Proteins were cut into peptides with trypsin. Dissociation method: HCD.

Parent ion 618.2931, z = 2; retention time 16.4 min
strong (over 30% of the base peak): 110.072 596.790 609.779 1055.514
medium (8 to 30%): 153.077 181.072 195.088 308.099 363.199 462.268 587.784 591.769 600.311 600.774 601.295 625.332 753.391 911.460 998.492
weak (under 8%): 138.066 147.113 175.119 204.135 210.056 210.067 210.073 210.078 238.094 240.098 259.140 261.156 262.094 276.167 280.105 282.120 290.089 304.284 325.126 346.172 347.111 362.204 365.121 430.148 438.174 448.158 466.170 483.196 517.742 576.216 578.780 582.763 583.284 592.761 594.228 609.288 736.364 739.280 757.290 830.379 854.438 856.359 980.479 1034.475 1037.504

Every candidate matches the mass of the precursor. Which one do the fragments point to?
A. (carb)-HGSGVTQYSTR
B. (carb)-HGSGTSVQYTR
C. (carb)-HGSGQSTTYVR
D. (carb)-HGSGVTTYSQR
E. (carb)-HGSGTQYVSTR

Answer E: (carb)-HGSGTQYVSTR. Number of matched b and y ions: 10 for A, 11 for B, 8 for C, 8 for D and 14 for E.

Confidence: very high
Interpreted peaks: Imm-H at 110.072; a1+ at 153.077; y1+ at 175.119; b1+ at 181.072; b2+ at 238.094; y2-NH3+ at 259.140; y2+ at 276.167; b3+ at 325.126; y3-NH3+ at 346.172; y3+ at 363.199; y4+ at 462.268; b5+ at 483.196; b6-NH3+ at 594.228; precursor-H2O++ at 609.288; precursor-NH3++ at 609.779; y5+ at 625.332; y6-NH3+ at 736.364; y6+ at 753.391; b7-NH3+ at 757.290; y7+ at 854.438; b8-NH3+ at 856.359; y8+ at 911.460; y9-H2O+ at 980.479; y9+ at 998.492; y10-H2O+ at 1037.504; y10+ at 1055.514